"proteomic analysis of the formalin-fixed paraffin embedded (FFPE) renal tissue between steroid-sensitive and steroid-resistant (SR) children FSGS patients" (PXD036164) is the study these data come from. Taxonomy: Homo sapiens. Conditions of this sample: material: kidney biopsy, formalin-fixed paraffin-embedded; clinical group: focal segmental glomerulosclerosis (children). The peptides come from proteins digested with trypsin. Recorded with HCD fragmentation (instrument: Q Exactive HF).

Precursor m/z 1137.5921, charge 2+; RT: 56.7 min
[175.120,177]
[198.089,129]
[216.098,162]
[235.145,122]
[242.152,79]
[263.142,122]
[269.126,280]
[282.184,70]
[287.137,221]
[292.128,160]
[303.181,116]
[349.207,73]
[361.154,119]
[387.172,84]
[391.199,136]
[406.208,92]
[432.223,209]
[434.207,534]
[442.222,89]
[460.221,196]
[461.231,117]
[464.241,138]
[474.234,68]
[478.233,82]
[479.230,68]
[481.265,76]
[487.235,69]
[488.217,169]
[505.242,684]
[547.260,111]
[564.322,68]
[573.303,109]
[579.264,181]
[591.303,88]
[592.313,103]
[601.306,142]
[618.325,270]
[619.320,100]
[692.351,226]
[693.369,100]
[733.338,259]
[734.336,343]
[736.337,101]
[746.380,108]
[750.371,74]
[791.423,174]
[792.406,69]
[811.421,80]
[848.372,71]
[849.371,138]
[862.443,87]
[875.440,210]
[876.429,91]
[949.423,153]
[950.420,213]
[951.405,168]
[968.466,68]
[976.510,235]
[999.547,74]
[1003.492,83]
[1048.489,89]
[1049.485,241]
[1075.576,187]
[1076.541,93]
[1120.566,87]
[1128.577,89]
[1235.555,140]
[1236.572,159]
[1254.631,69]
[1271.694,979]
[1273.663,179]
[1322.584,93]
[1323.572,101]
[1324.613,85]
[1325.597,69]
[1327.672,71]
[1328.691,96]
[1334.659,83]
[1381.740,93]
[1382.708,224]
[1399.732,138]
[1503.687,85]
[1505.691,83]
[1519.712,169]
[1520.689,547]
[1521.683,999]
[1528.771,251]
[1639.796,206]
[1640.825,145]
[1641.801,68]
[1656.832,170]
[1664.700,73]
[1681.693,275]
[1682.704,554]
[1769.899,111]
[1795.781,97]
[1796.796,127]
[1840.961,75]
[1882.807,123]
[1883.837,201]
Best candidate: [Carbamidomethyl]-ASAFALQEQPVVNAVIDDTTK
Confidence in the match: moderate, 70%
Other candidates: something unlisted [very weak, 30%]
Observed mass: 2273.170 Da
Fragment matches: 349.207 (y3), 464.241 (y4), 579.264 (y5), 692.351 (y6), 791.423 (y7), 862.443 (y8), 976.510 (y9), 1075.576 (y10), 1271.694 (y12), 1399.732 (y13), 1528.771 (y14), 1656.832 (y15), 1769.899 (y16), 1840.961 (y17), 216.098 (b2), 287.137 (b3), 434.207 (b4), 505.242 (b5), 618.325 (b6), 746.380 (b7), 875.440 (b8), 1003.492 (b9), 1381.740 (y13-H2O), 1382.708 (y13-NH3), 1639.796 (y15-NH3), 198.089 (b2-H2O), 269.126 (b3-H2O), 487.235 (b5-H2O), 406.208 (a4), 1128.577 (precursor-H2O++)